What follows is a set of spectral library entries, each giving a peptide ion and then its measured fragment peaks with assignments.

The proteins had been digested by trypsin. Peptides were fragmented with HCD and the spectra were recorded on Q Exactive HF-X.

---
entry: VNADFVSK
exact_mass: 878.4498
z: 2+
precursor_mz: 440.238
peak_list:
- [110.073, 13]
- [120.082, 88, "immonium F"]
- [127.088, 10]
- [129.104, 50, "y1-H2O+"]
- [130.088, 12, "y1-NH3+"]
- [136.077, 17]
- [147.115, 27, "y1+"]
- [157.136, 11]
- [158.094, 7, "internal-NA-CO"]
- [169.099, 33]
- [173.131, 16]
- [175.121, 22]
- [183.116, 6]
- [183.152, 11]
- [186.089, 15, "internal-NA"]
- [186.126, 22, "a2+"]
- [197.095, 32, "b2-NH3+"]
- [201.126, 6]
- [214.121, 48, "b2+"]
- [216.138, 14, "y2-H2O+"]
- [217.102, 12]
- [234.148, 77, "y2+"]
- [235.110, 19, "internal-DF-CO"]
- [235.148, 12]
- [240.137, 10]
- [260.199, 9]
- [263.106, 26, "internal-DF"]
- [300.939, 6]
- [301.117, 15, "internal-NAD"]
- [303.181, 37]
- [311.175, 6]
- [333.217, 28, "y3+"]
- [334.143, 28, "internal-ADF"]
- [366.679, 13]
- [373.675, 12]
- [383.160, 9, "b4-NH3+"]
- [384.727, 22]
- [401.761, 9]
- [405.217, 6]
- [408.228, 9]
- [409.223, 6]
- [419.256, 6]
- [423.040, 6]
- [428.269, 7]
- [431.161, 11]
- [433.215, 6, "internal-ADFV"]
- [448.187, 24, "internal-NADF"]
- [480.288, 45, "y4+"]
- [502.235, 7]
- [519.258, 26]
- [530.234, 7, "b5-NH3+"]
- [532.340, 11]
- [547.257, 12, "b5+"]
- [595.311, 38, "y5+"]
- [618.329, 41]
- [621.377, 7]
- [662.386, 8]
- [663.393, 11]
- [666.354, 92, "y6+"]
- [671.391, 28]
- [733.359, 21, "b7+"]
- [763.370, 54, "y7-NH3+"]
- [774.422, 6]
- [780.398, 100, "y7+"]
Posterior probability: 0.99

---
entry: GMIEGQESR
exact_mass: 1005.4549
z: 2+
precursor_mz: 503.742
peak_list:
- [101.073, 30, "immonium Q"]
- [102.057, 10, "immonium E"]
- [110.073, 76]
- [113.073, 44]
- [115.088, 9]
- [129.068, 18]
- [129.104, 46]
- [130.088, 24]
- [134.047, 13]
- [136.077, 47]
- [147.115, 34]
- [157.136, 24]
- [158.095, 8, "y1-NH3+"]
- [161.077, 31, "a2+"]
- [166.063, 41]
- [173.094, 7]
- [175.121, 34, "y1+"]
- [185.131, 31]
- [187.110, 32]
- [189.072, 31, "b2+"]
- [209.142, 16]
- [215.141, 10]
- [220.111, 19]
- [237.138, 71]
- [239.117, 7]
- [243.137, 19]
- [262.154, 17, "y2+"]
- [265.122, 9]
- [301.133, 40]
- [302.103, 18]
- [302.157, 8, "b3+"]
- [310.181, 27]
- [314.176, 7]
- [320.113, 9]
- [340.142, 9]
- [391.200, 7, "y3+"]
- [430.700, 11]
- [444.238, 20]
- [444.738, 67]
- [453.243, 9]
- [453.744, 42]
- [494.274, 47]
- [495.231, 8, "prec-NH3++"]
- [497.270, 13]
- [497.771, 15]
- [524.277, 11]
- [576.281, 78, "y5+"]
- [606.298, 9]
- [637.341, 11]
- [667.368, 16]
- [668.371, 20]
- [687.315, 10, "y6-H2O+"]
- [705.325, 83, "y6+"]
- [706.348, 34]
- [750.405, 9]
- [751.408, 12]
- [758.417, 7]
- [764.364, 8]
- [767.415, 13]
- [768.417, 54]
- [769.419, 100]
- [818.411, 38, "y7+"]
- [869.424, 17]
- [879.386, 28]
Posterior probability: 0.99